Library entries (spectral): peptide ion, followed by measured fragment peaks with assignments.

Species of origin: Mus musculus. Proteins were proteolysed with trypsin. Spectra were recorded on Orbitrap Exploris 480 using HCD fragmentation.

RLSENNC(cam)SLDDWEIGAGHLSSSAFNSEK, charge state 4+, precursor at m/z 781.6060
110.07 28 Imm-H
129.10 18 y1-H2O
130.07 21
133.04 22 Imm-C(cam)
136.08 24
147.11 28 y1
159.09 48 Imm-W
175.12 17
357.68 19 b6++
366.20 17
392.19 27
426.70 22
427.20 16
432.23 31
435.71 17
486.27 17 b4
501.28 21
600.31 30 b5
609.31 15
616.30 15
628.34 23
696.33 73 y14++
714.36 47 b6
752.87 100 y15++
753.11 25
773.36 15
775.39 20
776.05 23
777.39 19
777.64 20
783.38 19
791.39 20
795.37 18
817.39 51 y16++
874.39 22 b7
890.75 16
893.45 15
910.44 20 y17++
910.93 20
911.42 21
912.82 21
924.41 17
943.43 16
944.41 16
956.20 15
956.43 57 y9
960.45 25
961.42 34 b8
967.95 35 y18++
1025.47 66 y19++
1025.95 77
1067.49 31
1067.97 15
1069.52 19 y10
1074.53 29
1082.00 27 y20++
1125.53 26 y21++
1126.02 29
1128.53 16
1291.65 16
1304.57 20 b11
1391.65 24 y14
3019.87 16
3110.62 33
Certainty: confident

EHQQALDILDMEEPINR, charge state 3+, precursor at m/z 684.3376
110.07 5 Imm-H
120.08 5
129.10 4
136.08 11
175.12 13 y1
183.15 6
201.12 11 LD-CO internal
219.08 9 DM-CO internal
229.12 17 LD internal
232.11 5
247.07 6 DM internal
250.15 14 y4++
253.13 9
259.09 6 EE internal
261.09 8 ME internal
267.11 6 b2
289.16 12 y2
342.20 10 LDI internal
389.18 11
390.13 5 MEE internal
395.17 6 b3
398.19 8
403.18 4
411.69 14 b7++
438.71 4
454.23 6
457.23 5 DILD internal
468.23 11 b8++
482.26 5
499.30 100 y4
523.23 8 b4
565.29 4
576.25 11 b5-H2O
582.29 11 b10++
594.26 22 b5
610.33 7 y5-H2O
628.34 54 y5
707.35 22 b6
739.38 8
757.38 59 y6
773.39 7
795.37 4
804.36 17 b7-H2O
809.45 4
822.38 85 b7
839.41 4
888.42 39 y7
895.44 4
895.95 5
907.47 7 a8
917.46 6
918.45 5
935.46 54 b8
949.43 5
985.45 7
986.44 8
995.52 4
1003.45 82 y8
1048.54 12 b9
1110.54 7
1116.53 18 y9
1159.59 4
1163.57 28 b10
1165.54 4
Certainty: confident

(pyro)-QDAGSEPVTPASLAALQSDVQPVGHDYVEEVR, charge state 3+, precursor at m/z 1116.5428
129.10 8
169.13 15 PV-CO internal
175.12 10 y1
197.13 13 PV internal
199.07 36 a2
217.08 8
274.19 9 y2
298.11 14 b3
298.18 33 PVT internal
327.13 8 a4
355.13 33 b4
424.15 46 b5-H2O
442.16 17 b5
495.77 8
553.19 50 b6-H2O
594.30 9
650.32 7 y11++
794.42 7 y6
827.75 8
861.10 9
868.38 11 b9
920.46 9
921.48 13
926.48 16
985.48 12 y17++
990.51 11
1019.50 11
1021.51 8
1041.49 8
1056.53 12 y19++
1057.04 12
1077.06 8
1103.52 9 y9
1104.51 11
1109.03 11
1110.57 8
1113.55 8
1156.58 14 y21++
1182.62 8
1190.61 10
1240.64 94 y23++
1242.12 36
1255.13 10
1282.66 13 y24-NH3++
1291.16 35 y24++
1291.65 62 y24++ isotope
1299.63 41 y11
1300.65 24
1334.65 16
1340.63 8
1341.18 8
1380.20 8 y26-H2O++
1389.22 100 y26++
1392.11 9
1399.68 17 b28-H2O++
1400.66 10
1427.22 16
1427.70 23 y12
1445.71 8
1527.27 9
1569.65 11
1728.84 10 y15
3018.61 9
3110.42 17
Certainty: confident

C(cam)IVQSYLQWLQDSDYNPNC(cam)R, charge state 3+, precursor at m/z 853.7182
120.08 7
129.10 7
130.07 19
136.08 32 Imm-Y
151.56 7
159.09 87 Imm-W
166.71 6
175.12 10 y1
198.08 6
210.98 6
242.15 13 LQ internal
246.13 26 a2
272.18 8
274.12 25 b2
323.29 6
335.15 6 y2
373.19 11 b3
428.23 8
432.71 12
446.15 7 QDSD internal
471.93 9
492.25 8
501.25 11 b4
529.22 8 y4-NH3
546.25 100 y4
588.28 10 b5
589.78 11
592.30 7
620.30 8
660.29 35 y5
683.30 7
733.34 18 b6-H2O
751.34 10 b6
823.36 38 y6
864.43 18 b7
916.46 7
938.38 21 y7
948.50 9
949.51 8
974.51 11
992.48 37 b8
1025.42 33 y8
1140.44 57 y9
1142.45 7
1178.56 13 b9
1179.57 14 b9 isotope
1251.47 23 y10-NH3
1268.51 58 y10
1269.49 35
1381.59 16 y11
1567.68 12 y12
Certainty: confident

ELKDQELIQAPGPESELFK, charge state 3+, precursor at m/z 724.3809
110.07 6
111.61 5
120.08 5 Imm-F
129.10 13 y1-H2O
136.08 7
147.11 6 y1
155.08 9 PG internal
172.11 7 QA-CO internal
199.18 15 LI-CO internal
200.10 8 QA internal
215.14 8 a2
227.18 5 LI internal
242.15 13 IQ internal
286.14 5
294.18 4 y2
342.20 7
381.18 6 PGPE internal
425.22 8 y7++
428.72 5 b7++
429.23 5 b7++ isotope
502.26 34 y9++
502.76 55
538.28 6
576.31 6 b10-NH3++
596.30 4 b5-H2O
597.30 4 b5-NH3
614.32 7 b5
615.31 6
623.34 5 y5
624.34 5 b11-H2O++
707.03 6
710.34 5
726.35 18
727.39 6
743.36 13 b6
759.38 15
816.08 9
822.42 5
838.43 14 b7-H2O
839.43 19
849.44 12 y7
850.44 14
856.44 23 b7
857.44 27
892.46 9
906.46 12 y8
907.46 21
927.48 5
951.51 6 b8-H2O
952.51 7 b8-NH3
969.53 10 b8
970.52 13
986.50 5
1003.51 57 y9
1004.51 100 b18-NH3++
1059.53 7
1074.54 8 y10
1075.55 17
1088.05 10
1138.57 11
1139.55 8
1169.63 6
1185.58 6 y11-NH3
1186.59 10
Certainty: confident